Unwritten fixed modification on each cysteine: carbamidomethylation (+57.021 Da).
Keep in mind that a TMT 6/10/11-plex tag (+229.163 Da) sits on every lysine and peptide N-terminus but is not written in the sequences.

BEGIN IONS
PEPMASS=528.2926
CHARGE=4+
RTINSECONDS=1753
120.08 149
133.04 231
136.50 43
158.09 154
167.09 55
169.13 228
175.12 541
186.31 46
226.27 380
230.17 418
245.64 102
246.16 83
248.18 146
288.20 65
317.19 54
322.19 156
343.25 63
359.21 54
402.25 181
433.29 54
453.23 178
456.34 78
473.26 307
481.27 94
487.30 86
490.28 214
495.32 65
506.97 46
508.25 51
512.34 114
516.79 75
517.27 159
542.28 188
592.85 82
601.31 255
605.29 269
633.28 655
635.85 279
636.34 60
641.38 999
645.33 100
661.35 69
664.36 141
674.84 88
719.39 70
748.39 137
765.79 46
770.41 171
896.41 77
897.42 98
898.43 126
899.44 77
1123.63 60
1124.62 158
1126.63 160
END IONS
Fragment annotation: {"175.12": "y1 +R", "246.16": "y2 +A", "317.19": "y3 +A", "487.30": "y5 +AV", "770.41": "y8 +PGE", "592.85": "y10^2 +GK", "641.38": "y11^2 +P", "359.21": "b1 +E", "473.26": "b2 +N", "633.28": "b3 +C", "719.39": "b9^2", "158.09": "y1-NH3", "605.29": "a3", "512.34": "int(PGK)", "133.04": "imm. C(cam)", "230.17": "whole tag"}
Possible sequences:
1. ENCPVPGKPGEAVAAR | 99%
Intensity explained: 47%
Backbone bonds with an ion: 11 of 15
Source protein: Thymidine kinase, cytosolic (TK1, P04183)
Species: Homo sapiens
Residues the ladder does not order: P4-V5, G7-K8, G10-E11, A12-V13

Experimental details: Species of origin: Homo sapiens. Sample details: strain: SaOS-2; material: osteosarcoma cells; tmt mix: MST4 overexpression and empty vector control, three replicates each. Digestion enzyme: trypsin. The measurements used Orbitrap Fusion as the mass spectrometer and HCD for fragmentation.